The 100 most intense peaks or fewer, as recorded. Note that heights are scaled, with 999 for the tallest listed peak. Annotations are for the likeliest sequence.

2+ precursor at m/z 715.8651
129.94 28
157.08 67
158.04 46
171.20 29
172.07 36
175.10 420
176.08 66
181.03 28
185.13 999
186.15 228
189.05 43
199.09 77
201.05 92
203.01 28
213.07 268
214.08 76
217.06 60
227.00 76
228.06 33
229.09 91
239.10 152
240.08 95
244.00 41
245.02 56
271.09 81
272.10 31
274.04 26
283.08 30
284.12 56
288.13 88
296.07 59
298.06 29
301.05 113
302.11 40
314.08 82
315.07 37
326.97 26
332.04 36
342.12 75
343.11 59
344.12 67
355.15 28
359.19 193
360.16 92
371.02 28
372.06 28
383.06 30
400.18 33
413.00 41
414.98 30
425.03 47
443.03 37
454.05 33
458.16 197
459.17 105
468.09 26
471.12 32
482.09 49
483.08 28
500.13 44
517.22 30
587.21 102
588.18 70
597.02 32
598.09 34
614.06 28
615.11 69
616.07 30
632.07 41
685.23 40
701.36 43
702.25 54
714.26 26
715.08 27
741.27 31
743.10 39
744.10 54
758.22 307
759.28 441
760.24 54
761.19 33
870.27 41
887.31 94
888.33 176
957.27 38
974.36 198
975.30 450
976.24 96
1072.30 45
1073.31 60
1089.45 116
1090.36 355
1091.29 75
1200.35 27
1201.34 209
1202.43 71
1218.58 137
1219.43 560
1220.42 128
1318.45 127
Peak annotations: 175.10 (y1+ +R) | 288.13 (y2+ +I) | 359.19 (y3+ +A) | 458.16 (y4+ +V) | 587.21 (y5+ +E) | 701.36 (y6+ +N) | 758.22 (y7+ +G) | 887.31 (y8+ +E) | 974.36 (y9+ +S) | 1089.45 (y10+ +D) | 1218.58 (y11+ +E) | 213.07 (b2+ +IV) | 157.08 (y1-H2O+) | 271.09 (y2-NH3+) | 741.27 (y7-NH3+) | 1200.35 (y11-H2O+) | 1201.34 (y11-NH3+) | 185.13 (a2+) | 314.08 (a3+) | 702.25 (a7+) | 1202.43 (y11-NH3+ isotope)
Proposed peptides:
- IVEDSEGNEVAIR	99%
Modified residues: none
Elemental formula: C59H99N17O24
Theoretical neutral mass: 1429.7049 Da
Share of listed intensity explained: 39%
Cleavages seen: 11 of 12
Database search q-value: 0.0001

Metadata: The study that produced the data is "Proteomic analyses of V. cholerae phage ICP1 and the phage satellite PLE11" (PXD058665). Organisms in this study: Vibrio cholerae O1 biovar El Tor str. N16961 and Vibrio phage ICP1_2006_E. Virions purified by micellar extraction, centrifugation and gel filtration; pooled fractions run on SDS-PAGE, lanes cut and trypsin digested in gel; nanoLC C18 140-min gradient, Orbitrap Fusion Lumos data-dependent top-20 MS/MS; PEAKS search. enzyme=trypsin. Instrument and fragmentation method: Orbitrap Fusion Lumos, HCD. Fragment tolerance: 0.5 m/z.